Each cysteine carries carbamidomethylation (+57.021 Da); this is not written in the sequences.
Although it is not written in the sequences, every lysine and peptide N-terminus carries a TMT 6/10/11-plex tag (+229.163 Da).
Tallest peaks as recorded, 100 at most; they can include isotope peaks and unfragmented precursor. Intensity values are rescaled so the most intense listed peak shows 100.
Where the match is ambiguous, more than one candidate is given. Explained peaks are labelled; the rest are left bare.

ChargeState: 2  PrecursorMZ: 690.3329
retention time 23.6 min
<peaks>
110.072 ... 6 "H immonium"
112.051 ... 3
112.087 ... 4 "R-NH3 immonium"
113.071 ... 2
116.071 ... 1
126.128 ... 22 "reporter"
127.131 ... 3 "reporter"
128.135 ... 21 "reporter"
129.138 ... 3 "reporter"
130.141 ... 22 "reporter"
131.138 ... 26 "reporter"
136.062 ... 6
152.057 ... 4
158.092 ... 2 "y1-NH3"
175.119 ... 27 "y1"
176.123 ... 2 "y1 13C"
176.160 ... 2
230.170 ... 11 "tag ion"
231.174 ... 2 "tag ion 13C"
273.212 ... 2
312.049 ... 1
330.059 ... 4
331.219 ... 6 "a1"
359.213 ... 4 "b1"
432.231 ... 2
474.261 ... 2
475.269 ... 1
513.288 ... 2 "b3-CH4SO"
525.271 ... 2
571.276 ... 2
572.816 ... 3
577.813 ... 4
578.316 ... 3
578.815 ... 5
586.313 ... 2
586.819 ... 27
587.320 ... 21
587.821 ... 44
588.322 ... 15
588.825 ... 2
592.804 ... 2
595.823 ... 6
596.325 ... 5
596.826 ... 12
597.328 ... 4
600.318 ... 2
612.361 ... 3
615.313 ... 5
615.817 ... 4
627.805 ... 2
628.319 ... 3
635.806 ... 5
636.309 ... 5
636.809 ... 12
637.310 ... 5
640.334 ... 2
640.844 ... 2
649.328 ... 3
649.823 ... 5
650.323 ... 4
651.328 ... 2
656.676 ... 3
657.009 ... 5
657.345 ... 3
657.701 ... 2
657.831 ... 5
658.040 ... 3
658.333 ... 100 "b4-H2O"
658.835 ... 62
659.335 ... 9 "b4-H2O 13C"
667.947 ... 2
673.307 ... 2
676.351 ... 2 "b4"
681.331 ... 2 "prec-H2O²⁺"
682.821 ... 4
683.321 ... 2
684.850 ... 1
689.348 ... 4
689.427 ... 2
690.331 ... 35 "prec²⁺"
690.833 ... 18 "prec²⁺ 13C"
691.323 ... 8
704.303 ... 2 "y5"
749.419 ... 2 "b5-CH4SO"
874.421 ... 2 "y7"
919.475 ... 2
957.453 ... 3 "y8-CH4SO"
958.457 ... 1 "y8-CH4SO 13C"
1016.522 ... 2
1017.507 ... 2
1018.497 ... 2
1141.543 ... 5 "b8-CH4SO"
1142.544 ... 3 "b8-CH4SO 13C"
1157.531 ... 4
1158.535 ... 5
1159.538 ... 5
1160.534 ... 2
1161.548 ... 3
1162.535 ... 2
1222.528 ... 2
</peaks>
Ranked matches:
#1 EM(ox)AVHNYDR (99%)
Mods: oxidation on M2 | Chemical formula: C55[13C]4H91N16[15N]O19S | Calculated monoisotopic mass: 1378.6502 Da | Error: +0.7 ppm | Intensity explained: 47% | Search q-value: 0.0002 | Taxon: Mus musculus

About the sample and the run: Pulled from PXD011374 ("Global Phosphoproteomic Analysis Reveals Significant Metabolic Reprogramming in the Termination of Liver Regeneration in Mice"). The sample under study is from Mus musculus. Liver lysed in 8 M urea, reduced, alkylated and trypsin-digested. Peptides TMT-labelled and pooled, fractionated by high-pH reverse-phase HPLC into 12 fractions, IMAC phosphopeptide enrichment, then LC-MS/MS on a Q Exactive Plus. Recorded for this sample: material: liver; extract: phosphopeptides (IMAC enrichment). Proteins were cut into peptides with trypsin. Mass spectrometer Q Exactive Plus, fragmentation HCD.